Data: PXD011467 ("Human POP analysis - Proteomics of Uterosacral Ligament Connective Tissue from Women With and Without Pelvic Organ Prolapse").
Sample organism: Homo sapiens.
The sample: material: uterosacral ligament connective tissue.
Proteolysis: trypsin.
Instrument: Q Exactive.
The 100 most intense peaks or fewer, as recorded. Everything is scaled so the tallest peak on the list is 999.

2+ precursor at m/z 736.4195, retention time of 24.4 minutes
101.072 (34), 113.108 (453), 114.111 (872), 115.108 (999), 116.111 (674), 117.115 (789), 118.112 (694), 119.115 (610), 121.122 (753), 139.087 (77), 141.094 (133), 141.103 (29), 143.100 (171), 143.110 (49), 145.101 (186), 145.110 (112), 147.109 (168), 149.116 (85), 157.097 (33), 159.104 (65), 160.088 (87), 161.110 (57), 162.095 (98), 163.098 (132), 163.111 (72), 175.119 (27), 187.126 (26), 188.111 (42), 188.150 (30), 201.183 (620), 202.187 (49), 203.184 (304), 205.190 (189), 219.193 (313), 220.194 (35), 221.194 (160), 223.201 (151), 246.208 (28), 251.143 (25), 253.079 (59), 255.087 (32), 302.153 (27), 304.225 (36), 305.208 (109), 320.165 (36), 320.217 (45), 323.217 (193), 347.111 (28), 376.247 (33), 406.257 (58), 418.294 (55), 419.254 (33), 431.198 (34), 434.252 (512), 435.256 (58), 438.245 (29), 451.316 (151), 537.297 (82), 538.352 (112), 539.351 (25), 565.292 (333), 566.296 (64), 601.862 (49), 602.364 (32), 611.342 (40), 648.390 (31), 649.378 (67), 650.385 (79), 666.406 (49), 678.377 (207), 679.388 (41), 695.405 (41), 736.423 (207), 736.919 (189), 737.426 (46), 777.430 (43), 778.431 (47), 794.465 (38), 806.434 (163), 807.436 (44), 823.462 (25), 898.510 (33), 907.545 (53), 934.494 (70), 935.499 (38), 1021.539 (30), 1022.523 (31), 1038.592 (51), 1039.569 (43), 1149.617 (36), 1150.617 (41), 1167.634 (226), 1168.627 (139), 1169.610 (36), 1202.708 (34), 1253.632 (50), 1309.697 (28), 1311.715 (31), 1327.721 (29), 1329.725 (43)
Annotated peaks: y1 451.316; y2 538.352; y3 666.406; y4 794.465; y5 907.545; y6 1038.592; b1 434.252; b2 565.292; b3 678.377; b4 806.434; b5 934.494; b6 1021.539; y3-H2O 648.390; y3-NH3 649.378; y4-NH3 777.430; a1 406.257; a2 537.297; a3 650.385; parent 2+ 736.423; imm. Q 101.072; tag reporter 113.108; tag reporter 114.111; tag reporter 115.108; tag reporter 116.111; tag reporter 117.115; tag reporter 118.112; tag reporter 119.115; tag reporter 121.122; b1 isotope 435.256; y2 isotope 539.351; b2 isotope 566.296; parent 2+ isotope 736.919; parent 2+ 2nd isotope 737.426; b4 isotope 807.436; b5 isotope 935.499
Possible peptides:
  [iTRAQ8plex]-EMLQQSK[iTRAQ8plex] (prob. 99%)
PTMs: an iTRAQ 8-plex tag on the N-terminus and an iTRAQ 8-plex tag on K7; Molecular formula: C49[13C]14H110N16[15N]2O19S; Calculated monoisotopic mass: 1470.8326 Da; Precursor mass error: -5.5 ppm; Backbone bonds with an ion: 6 of 6; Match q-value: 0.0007; Observed mass: 1470.824 Da; Residues whose order the peaks leave open: none